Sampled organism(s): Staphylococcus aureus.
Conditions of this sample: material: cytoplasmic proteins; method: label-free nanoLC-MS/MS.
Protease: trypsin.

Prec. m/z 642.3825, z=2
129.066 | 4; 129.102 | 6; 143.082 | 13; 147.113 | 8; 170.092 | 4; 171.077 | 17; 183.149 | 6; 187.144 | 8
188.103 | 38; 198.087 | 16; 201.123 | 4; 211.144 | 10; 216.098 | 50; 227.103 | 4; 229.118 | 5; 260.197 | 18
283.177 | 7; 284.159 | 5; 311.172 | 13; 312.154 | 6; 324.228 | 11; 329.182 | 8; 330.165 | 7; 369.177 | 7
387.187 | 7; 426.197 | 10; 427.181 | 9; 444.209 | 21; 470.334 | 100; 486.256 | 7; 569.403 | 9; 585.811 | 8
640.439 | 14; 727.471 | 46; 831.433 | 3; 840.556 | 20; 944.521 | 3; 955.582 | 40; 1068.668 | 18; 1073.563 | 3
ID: NTLDISAVPILK, 99%
Modified residues: none
Calculated monoisotopic mass: 1282.7497 Da
Precursor mass error: +0.6 ppm
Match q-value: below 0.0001
Observed mass: 1282.750 Da
Order not fixed by the main ion series: N1-T2, P9-I10
Ion assignments: 129.102 = y1-H2O, 147.113 = y1, 183.149 = internal PI-CO, 188.103 = a2, 198.087 = b2-H2O, 201.123 = internal IS, 211.144 = internal PI, 216.098 = b2, 229.118 = internal LD, 260.197 = y2, 311.172 = b3-H2O, 312.154 = b3-NH3, 324.228 = internal PIL, 329.182 = b3, 330.165 = internal TLD, 387.187 = internal DISA, 426.197 = b4-H2O, 427.181 = b4-NH3, 444.209 = b4, 470.334 = y4, 569.403 = y5, 640.439 = y6, 727.471 = y7, 840.556 = y8, 955.582 = y9, 1068.668 = y10